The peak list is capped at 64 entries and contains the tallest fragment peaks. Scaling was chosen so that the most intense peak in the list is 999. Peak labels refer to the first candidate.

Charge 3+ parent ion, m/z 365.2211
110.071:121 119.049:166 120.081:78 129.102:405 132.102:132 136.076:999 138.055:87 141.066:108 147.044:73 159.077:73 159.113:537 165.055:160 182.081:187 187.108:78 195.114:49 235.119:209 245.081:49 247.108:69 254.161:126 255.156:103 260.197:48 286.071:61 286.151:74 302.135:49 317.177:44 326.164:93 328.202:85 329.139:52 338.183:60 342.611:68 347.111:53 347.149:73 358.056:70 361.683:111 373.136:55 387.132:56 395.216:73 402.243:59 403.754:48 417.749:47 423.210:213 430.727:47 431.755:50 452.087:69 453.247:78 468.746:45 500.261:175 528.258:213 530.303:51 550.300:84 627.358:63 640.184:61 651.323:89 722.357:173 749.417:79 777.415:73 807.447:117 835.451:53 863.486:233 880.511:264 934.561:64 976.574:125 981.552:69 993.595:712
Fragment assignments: 423.210 is b3; 722.357 is b6; 110.071 is H immonium; 361.683 is b6++; 326.164 is b5++; 651.323 is b5; 286.151 is b2; 395.216 is a3
Potential peptides: {"REHVEAIKI-[-0.9840]": "fairly confident"}
Modified residues: amidation on the C-terminus; Precursor mass error: +1.0 ppm; Share of listed intensity explained: 11%; Cleavages seen: 4 of 8; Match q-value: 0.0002; Species: Homo sapiens; Precursor neutral mass: 1092.641 Da; Residues whose order the peaks leave open: R1-E2, V4-E5, I7-I9

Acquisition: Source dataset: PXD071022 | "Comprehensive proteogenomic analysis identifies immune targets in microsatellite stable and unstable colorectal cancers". Sample origin: Homo sapiens. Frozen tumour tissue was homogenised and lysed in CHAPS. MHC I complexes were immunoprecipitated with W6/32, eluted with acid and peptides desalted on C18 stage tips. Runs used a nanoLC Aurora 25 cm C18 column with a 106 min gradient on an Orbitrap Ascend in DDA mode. The sample: material: primary tumor tissue (colon); clinical group: colorectal adenocarcinoma; extract: HLA class I peptides (W6/32 immunoprecipitation). Enzyme: none (no digestion step). Spectrometer: Orbitrap Ascend.